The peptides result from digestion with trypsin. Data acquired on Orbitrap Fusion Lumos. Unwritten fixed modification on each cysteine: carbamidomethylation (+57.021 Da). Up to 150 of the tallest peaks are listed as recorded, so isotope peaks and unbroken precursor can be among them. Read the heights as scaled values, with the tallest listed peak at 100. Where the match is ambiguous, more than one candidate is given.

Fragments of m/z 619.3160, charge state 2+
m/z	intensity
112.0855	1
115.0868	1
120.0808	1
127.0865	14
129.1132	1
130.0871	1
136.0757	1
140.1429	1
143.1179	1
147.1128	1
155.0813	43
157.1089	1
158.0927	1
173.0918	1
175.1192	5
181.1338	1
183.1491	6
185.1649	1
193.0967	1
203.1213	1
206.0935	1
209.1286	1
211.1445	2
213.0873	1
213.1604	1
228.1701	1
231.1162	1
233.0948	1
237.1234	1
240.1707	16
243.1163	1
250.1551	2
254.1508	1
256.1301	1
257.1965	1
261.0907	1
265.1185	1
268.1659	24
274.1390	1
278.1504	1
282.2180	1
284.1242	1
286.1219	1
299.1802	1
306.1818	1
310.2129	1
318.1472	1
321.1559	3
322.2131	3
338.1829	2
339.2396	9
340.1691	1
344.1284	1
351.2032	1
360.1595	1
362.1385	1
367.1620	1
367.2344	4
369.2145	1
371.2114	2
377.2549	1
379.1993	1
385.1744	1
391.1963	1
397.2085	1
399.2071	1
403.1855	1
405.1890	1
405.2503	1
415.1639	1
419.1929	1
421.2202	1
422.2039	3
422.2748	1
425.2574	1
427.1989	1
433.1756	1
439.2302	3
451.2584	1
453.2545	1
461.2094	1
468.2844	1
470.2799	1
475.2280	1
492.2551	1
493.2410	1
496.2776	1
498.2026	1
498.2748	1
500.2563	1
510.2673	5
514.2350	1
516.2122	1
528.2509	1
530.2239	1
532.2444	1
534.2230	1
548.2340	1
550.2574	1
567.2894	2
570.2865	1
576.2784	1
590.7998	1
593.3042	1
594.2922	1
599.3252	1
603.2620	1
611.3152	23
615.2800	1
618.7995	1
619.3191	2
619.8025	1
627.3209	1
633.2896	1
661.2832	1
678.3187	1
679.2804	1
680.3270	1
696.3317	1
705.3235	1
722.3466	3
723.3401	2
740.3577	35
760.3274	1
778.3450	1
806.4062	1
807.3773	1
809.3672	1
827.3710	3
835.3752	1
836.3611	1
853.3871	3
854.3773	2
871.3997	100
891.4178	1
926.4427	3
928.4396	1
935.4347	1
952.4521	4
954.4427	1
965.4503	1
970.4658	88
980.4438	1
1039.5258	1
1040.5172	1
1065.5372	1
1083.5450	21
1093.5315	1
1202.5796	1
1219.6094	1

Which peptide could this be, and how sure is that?
1) GPIVMETATYR	99%

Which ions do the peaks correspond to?
| m/z | ion |
|---|---|
| 175.1192 | y1+ |
| 338.1829 | y2+ |
| 439.2302 | y3+ |
| 510.2673 | y4+ |
| 611.3152 | y5+ |
| 740.3577 | y6+ |
| 871.3997 | y7+ |
| 970.4658 | y8+ |
| 1083.5450 | y9+ |
| 590.7998 | y10++ |
| 155.0813 | b2+ |
| 268.1659 | b3+ |
| 367.2344 | b4+ |
| 498.2748 | b5+ |
| 627.3209 | b6+ |
| 157.1089 | y1-H2O+ |
| 158.0927 | y1-NH3+ |
| 321.1559 | y2-NH3+ |
| 421.2202 | y3-H2O+ |
| 422.2039 | y3-NH3+ |
| 492.2551 | y4-H2O+ |
| 493.2410 | y4-NH3+ |
| 593.3042 | y5-H2O+ |
| 594.2922 | y5-NH3+ |
| 722.3466 | y6-H2O+ |
| 853.3871 | y7-H2O+ |
| 854.3773 | y7-NH3+ |
| 427.1989 | y7-H2O++ |
| 952.4521 | y8-H2O+ |
| 1065.5372 | y9-H2O+ |
| 250.1551 | b3-H2O+ |
| 127.0865 | a2+ |
| 240.1707 | a3+ |
| 339.2396 | a4+ |
| 470.2799 | a5+ |
| 599.3252 | a6+ |
| 619.3191 | precursor++ |
| 173.0918 | int TA |
| 183.1491 | int PI-CO |
| 185.1649 | int IV-CO |
| 203.1213 | int VM-CO |
| 211.1445 | int PI |
| 213.1604 | int IV |
| 231.1162 | int VM |
| 233.0948 | int ME-CO |
| 237.1234 | int TY-CO |
| 256.1301 | int TAT-H2O |
| 261.0907 | int ME |
| 265.1185 | int TY |
| 274.1390 | int TAT |
| 310.2129 | int PIV |
| 344.1284 | int MET-H2O |
| 360.1595 | int VME |
| 362.1385 | int MET |
| 403.1855 | int ETAT |
| 433.1756 | int META |
| 461.2094 | int VMET |
| 112.0855 | imm. R-NH3 |
| 129.1132 | imm. R |
| 136.0757 | imm. Y |

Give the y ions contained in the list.
y1, y2, y3, y4, y5, y6, y7, y8, y9 and y10.